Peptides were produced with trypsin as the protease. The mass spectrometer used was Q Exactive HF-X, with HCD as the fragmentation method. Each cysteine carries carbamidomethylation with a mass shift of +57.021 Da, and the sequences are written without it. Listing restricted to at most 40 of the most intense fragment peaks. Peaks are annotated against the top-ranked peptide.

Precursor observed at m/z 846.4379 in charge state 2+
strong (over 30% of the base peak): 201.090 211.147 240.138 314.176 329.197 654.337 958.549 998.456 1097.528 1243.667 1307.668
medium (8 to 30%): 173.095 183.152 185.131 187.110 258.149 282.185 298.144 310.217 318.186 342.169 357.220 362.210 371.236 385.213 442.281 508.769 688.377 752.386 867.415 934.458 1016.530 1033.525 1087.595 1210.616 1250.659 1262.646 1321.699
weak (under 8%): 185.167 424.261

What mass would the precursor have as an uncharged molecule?
1690.861 Da, which is the difference m/z − 1.00728 multiplied by 2.

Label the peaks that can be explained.
329.197 → y3+
442.281 → y4+
752.386 → y6+
867.415 → y7+
998.456 → y8+
1097.528 → y9+
1210.616 → y10+
1307.668 → y11+
654.337 → y11++
201.090 → b2+
314.176 → b3+
385.213 → b4+
934.458 → y8-CH4SO+
1033.525 → y9-CH4SO+
1243.667 → y11-CH4SO+
173.095 → a2+
357.220 → a4+
183.152 → internal-PL-CO
185.131 → internal-LA
211.147 → internal-PL
282.185 → internal-LAP
310.217 → internal-PLV

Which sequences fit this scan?
AELAPLVMDYM(+15.99)IPGR, 99%

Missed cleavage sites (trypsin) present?
Count: 0.

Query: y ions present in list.
y3, y4, y6, y7, y8, y9, y10 and y11.